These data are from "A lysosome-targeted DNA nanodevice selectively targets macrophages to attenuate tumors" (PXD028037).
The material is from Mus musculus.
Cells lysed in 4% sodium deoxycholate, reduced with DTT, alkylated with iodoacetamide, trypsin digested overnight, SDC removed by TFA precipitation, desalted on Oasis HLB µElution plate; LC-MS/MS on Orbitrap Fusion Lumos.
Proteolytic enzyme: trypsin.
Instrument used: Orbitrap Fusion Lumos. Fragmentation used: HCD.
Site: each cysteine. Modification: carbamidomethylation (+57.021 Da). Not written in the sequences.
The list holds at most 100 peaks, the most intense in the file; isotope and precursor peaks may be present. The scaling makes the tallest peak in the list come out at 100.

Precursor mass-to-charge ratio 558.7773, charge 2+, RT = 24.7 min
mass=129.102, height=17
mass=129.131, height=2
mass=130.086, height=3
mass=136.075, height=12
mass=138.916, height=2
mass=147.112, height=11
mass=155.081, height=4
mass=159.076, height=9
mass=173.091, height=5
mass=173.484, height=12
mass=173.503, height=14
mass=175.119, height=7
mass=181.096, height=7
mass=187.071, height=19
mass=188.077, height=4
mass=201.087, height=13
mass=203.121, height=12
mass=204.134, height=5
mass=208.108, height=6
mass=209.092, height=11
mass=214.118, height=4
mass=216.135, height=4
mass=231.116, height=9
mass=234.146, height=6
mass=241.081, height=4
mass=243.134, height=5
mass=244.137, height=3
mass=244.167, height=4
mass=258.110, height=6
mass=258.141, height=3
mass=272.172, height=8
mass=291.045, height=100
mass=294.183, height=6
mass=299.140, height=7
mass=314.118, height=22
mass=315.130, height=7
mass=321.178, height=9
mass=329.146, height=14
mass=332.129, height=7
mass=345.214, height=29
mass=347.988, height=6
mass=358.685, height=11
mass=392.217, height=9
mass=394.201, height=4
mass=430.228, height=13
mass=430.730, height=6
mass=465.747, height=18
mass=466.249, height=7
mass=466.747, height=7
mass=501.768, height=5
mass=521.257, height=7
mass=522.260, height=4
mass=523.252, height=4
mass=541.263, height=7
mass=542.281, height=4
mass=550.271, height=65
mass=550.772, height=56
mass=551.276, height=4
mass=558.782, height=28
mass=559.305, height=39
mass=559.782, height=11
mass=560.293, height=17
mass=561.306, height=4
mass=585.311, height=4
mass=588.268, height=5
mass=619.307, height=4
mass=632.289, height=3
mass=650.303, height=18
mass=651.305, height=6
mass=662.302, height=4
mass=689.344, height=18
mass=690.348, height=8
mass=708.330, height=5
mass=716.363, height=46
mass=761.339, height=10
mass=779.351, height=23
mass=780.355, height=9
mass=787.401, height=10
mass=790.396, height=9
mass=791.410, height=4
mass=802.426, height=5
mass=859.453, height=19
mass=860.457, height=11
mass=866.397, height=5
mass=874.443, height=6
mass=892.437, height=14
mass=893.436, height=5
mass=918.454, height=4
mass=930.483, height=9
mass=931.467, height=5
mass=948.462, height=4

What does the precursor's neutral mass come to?
A neutral mass of 1115.540 Da follows from (m/z − 1.00728) × 2.

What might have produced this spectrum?
DAAGLECKPR [very high]

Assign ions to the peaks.
175.119  y1
272.172  y2
689.344  y5
802.426  y6
859.453  y7
430.228  y7^2
930.483  y8
465.747  y8^2
187.071  b2
258.110  b3
315.130  b4
159.076  a2
550.271  precursor-NH3^2
558.782  precursor^2
188.077  b2 M+1
430.730  y7^2 M+1
466.249  y8^2 M+1
466.747  y8^2 M+2
550.772  precursor-NH3^2 M+1
551.276  precursor-NH3^2 M+2
690.348  y5 M+1
860.457  y7 M+1

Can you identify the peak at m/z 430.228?
The peak at m/z 430.228 belongs to y7^2, i.e. the last 7 residues (GLECKPR), charge 2+.

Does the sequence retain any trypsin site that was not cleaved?
The peptide contains none.

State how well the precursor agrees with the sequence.
That is an error of +0.6 ppm, since the calculated m/z is 558.7769.

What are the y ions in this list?
y1, y2, y5, y6, y7 and y8.